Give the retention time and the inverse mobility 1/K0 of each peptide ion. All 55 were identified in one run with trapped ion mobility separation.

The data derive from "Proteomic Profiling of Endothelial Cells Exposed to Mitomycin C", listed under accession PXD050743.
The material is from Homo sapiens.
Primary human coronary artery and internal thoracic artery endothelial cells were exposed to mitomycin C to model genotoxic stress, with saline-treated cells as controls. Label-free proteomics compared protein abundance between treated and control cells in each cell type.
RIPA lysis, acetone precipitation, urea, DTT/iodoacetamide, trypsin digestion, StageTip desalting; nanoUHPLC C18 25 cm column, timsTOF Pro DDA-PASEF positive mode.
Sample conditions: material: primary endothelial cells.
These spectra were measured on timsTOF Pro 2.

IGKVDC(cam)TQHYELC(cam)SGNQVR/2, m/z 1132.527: 14.9 min, 1/K0 1.195
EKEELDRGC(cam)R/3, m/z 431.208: 5.8 min, 1/K0 0.750
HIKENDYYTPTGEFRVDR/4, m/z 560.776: 20.0 min, 1/K0 0.868
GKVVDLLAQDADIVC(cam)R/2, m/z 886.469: 41.4 min, 1/K0 1.113
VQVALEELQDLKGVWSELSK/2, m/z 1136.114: 60.6 min, 1/K0 1.273
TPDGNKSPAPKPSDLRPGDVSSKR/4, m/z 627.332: 11.0 min, 1/K0 0.928
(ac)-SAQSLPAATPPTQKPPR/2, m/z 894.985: 20.0 min, 1/K0 1.138
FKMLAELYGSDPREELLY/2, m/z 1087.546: 53.6 min, 1/K0 1.230
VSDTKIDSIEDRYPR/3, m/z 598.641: 16.6 min, 1/K0 0.885
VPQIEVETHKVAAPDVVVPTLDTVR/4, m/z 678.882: 44.8 min, 1/K0 0.973
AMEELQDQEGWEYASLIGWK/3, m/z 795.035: 57.2 min, 1/K0 0.994
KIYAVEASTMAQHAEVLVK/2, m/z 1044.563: 33.4 min, 1/K0 1.329
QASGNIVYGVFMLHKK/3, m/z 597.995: 36.8 min, 1/K0 0.897
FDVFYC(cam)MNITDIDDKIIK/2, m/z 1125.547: 57.8 min, 1/K0 1.275
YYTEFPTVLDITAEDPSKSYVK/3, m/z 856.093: 52.9 min, 1/K0 1.043
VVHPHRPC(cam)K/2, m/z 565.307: 5.2 min, 1/K0 0.866
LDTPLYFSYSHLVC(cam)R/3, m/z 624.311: 47.7 min, 1/K0 0.896
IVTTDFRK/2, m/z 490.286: 11.4 min, 1/K0 0.843
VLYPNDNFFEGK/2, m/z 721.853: 37.8 min, 1/K0 1.029
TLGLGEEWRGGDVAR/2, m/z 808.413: 27.8 min, 1/K0 1.056
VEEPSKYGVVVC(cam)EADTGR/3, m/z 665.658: 20.5 min, 1/K0 0.930
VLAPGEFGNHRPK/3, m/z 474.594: 13.0 min, 1/K0 0.754
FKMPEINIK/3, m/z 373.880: 34.9 min, 1/K0 0.741
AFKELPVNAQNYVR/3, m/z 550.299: 28.6 min, 1/K0 0.825
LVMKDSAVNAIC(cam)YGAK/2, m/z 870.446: 25.8 min, 1/K0 1.117
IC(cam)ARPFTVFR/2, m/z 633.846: 30.2 min, 1/K0 0.951
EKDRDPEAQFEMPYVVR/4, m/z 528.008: 33.7 min, 1/K0 0.766
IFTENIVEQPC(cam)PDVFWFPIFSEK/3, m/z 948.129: 63.2 min, 1/K0 0.976
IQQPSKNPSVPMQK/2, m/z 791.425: 11.8 min, 1/K0 1.036
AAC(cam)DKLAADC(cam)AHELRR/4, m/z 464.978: 10.9 min, 1/K0 0.750
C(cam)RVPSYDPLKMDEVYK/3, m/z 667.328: 30.8 min, 1/K0 0.924
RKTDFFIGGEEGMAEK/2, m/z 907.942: 23.3 min, 1/K0 1.081
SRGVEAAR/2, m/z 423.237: 3.0 min, 1/K0 0.750
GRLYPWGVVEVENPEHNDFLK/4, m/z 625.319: 47.3 min, 1/K0 0.929
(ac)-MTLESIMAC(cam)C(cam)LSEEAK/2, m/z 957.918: 61.5 min, 1/K0 1.215
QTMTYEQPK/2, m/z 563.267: 9.8 min, 1/K0 0.897
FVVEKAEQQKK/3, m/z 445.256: 7.7 min, 1/K0 0.737
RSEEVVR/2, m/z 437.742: 5.8 min, 1/K0 0.799
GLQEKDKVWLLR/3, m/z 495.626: 26.8 min, 1/K0 0.814
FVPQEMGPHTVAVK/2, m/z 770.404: 22.3 min, 1/K0 1.046
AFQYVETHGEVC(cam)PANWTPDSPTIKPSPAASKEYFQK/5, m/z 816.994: 37.9 min, 1/K0 1.035
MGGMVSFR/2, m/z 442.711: 23.0 min, 1/K0 0.766
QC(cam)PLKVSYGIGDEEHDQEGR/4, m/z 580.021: 20.0 min, 1/K0 0.883
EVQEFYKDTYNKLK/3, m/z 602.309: 22.5 min, 1/K0 0.851
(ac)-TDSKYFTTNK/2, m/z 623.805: 15.3 min, 1/K0 0.936
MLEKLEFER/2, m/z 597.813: 25.2 min, 1/K0 0.946
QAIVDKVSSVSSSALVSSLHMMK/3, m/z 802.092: 49.4 min, 1/K0 1.078
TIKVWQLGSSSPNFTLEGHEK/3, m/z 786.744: 39.7 min, 1/K0 0.994
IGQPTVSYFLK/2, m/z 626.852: 39.6 min, 1/K0 0.936
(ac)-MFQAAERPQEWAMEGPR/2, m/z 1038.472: 47.9 min, 1/K0 1.207
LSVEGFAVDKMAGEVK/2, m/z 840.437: 39.0 min, 1/K0 1.125
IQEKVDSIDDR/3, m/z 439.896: 10.7 min, 1/K0 0.768
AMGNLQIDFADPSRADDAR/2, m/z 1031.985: 36.9 min, 1/K0 1.166
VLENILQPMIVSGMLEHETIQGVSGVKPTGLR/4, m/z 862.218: 60.3 min, 1/K0 1.084
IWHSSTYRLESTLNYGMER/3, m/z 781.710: 31.8 min, 1/K0 0.937